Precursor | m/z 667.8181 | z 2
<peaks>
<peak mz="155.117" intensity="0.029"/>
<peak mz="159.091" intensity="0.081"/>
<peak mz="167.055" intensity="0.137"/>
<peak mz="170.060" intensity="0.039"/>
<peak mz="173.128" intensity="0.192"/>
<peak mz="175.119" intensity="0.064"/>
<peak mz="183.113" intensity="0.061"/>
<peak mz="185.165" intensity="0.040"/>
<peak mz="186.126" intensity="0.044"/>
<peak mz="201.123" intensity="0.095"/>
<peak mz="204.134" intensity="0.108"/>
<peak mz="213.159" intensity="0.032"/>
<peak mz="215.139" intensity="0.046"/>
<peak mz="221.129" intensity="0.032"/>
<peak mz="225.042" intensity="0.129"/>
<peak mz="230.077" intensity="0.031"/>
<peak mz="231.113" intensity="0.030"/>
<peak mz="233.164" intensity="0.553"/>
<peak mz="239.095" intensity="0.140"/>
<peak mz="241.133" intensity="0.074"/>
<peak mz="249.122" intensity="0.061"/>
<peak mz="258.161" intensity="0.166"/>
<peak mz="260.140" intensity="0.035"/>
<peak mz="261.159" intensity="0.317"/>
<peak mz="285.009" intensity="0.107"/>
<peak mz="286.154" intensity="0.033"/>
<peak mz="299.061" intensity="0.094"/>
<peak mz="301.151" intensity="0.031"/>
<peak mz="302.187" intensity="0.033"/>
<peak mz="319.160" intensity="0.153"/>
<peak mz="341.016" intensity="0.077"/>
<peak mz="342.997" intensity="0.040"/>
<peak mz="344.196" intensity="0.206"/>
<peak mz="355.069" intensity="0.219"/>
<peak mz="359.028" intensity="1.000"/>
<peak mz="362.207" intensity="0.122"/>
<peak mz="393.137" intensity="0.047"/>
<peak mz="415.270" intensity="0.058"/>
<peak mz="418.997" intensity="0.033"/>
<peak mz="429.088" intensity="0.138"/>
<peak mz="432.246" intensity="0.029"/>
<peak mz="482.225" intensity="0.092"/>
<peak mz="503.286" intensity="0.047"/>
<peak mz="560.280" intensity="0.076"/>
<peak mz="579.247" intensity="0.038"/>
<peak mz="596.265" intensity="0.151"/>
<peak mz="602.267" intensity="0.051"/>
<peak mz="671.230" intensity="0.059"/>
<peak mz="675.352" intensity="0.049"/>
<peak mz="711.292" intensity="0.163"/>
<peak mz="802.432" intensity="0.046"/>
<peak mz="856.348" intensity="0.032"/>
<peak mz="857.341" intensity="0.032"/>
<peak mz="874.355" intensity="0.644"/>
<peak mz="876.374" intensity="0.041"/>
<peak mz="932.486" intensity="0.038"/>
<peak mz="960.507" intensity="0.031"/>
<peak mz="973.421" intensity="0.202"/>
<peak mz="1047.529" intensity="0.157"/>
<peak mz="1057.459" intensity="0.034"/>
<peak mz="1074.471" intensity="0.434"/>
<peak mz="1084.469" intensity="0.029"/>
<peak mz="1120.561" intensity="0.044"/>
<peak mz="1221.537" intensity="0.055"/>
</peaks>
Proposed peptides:
1. LFTVYDNYDGK, probability 99%
Calculated monoisotopic mass: 1333.6190 Da
Precursor mass error: +2.0 ppm
Intensity explained: 51%
Precursor neutral mass: 1333.622 Da
Residues whose order the peaks leave open: G10-K11
Fragment ions: 204.134 y2; 319.160 y3; 482.225 y4; 596.265 y5; 711.292 y6; 874.355 y7; 973.421 y8; 1074.471 y9; 1221.537 y10; 261.159 b2; 362.207 b3; 301.151 y3-H2O; 856.348 y7-H2O; 602.267 y10-H2O 2+; 344.196 b3-H2O; 233.164 a2; 173.128 int. TV-CO; 183.113 int. TV-H2O; 201.123 int. TV; 221.129 int. FT-CO; 230.077 int. DN; 231.113 int. FT-H2O; 249.122 int. FT; 393.137 int. YDN

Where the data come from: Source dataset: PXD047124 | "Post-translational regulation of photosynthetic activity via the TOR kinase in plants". The sample was sourced from Nicotiana benthamiana. Recorded for this sample: material: leaf; treatment: biotin labelling; time: 2 h; extract: streptavidin enrichment of biotinylated proteins. Digestion was done with trypsin. Fragmentation: HCD; instrument: Q Exactive.